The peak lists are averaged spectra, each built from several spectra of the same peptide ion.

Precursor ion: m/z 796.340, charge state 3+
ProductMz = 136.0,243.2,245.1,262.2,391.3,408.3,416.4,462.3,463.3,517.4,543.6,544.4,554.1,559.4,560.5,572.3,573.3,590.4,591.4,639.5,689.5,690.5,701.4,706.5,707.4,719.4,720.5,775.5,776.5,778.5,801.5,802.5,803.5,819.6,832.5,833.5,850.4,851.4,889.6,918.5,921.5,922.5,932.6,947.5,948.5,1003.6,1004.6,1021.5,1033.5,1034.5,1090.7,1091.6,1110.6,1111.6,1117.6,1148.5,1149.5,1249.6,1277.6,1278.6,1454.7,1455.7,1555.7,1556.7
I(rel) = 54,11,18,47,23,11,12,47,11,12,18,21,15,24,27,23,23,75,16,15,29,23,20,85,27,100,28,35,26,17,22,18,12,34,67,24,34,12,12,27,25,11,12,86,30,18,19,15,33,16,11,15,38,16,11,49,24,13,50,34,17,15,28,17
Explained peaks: {"136.0": "immonium Y", "245.1": "y2-NH3", "262.2": "y2", "391.3": "y3", "462.3": "y4", "463.3": "y4+i", "517.4": "b8^2", "559.4": "b4", "572.3": "y5-H2O", "573.3": "y5-NH3", "590.4": "y5", "591.4": "y5+i", "639.5": "b10^2", "689.5": "b5-NH3", "701.4": "y6-H2O", "706.5": "b5", "707.4": "b5+i", "719.4": "y6", "720.5": "y6+i", "778.5": "b12^2", "832.5": "y7", "833.5": "y7+i", "918.5": "b7", "947.5": "y8", "948.5": "y8+i", "1033.5": "b8", "1034.5": "b8+i", "1110.6": "y9", "1111.6": "y9+i", "1148.5": "b9", "1149.5": "b9+i", "1277.6": "b10", "1278.6": "b10+i", "1555.7": "b12", "1556.7": "b12+i"}
Best hit: SWREFPDDDEYDLEQAESR (99%)
Calculated monoisotopic mass: 2385.9986 Da
Matched intensity: 70%
Backbone bonds with an ion: 13 of 18

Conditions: Organism(s): Zea mays. Which fragmentation method? HCD. Expect fragment mass errors of up to 0.5 m/z.